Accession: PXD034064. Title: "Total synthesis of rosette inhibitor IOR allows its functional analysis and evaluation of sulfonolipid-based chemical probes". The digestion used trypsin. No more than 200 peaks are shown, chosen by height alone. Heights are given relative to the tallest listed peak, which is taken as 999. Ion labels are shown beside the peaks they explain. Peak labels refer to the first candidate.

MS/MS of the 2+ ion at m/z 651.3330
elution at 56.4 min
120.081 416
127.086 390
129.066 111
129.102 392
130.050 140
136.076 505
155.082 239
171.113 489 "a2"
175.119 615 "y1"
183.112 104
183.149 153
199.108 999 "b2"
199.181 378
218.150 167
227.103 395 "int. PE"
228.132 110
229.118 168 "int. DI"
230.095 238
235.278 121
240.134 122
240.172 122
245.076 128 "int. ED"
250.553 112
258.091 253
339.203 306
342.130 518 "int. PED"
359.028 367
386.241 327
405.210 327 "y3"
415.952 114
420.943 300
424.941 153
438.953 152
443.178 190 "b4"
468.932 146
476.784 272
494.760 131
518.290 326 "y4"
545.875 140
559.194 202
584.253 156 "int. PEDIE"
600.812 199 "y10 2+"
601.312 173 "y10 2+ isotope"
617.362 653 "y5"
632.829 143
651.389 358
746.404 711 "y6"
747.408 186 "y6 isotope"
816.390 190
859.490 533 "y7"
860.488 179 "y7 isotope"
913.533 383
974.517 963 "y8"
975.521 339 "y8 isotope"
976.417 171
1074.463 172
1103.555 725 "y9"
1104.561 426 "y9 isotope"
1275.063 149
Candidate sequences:
1) TPEDIEVLTER (0.99)
Molecular formula: C55H92N14O22; Theoretical neutral mass: 1300.6511 Da; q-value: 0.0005; Protein match: Dynein regulatory complex subunit 7 (PTSG_11788, F2TZ42); Taxon: Salpingoeca rosetta; Measured neutral mass: 1300.651 Da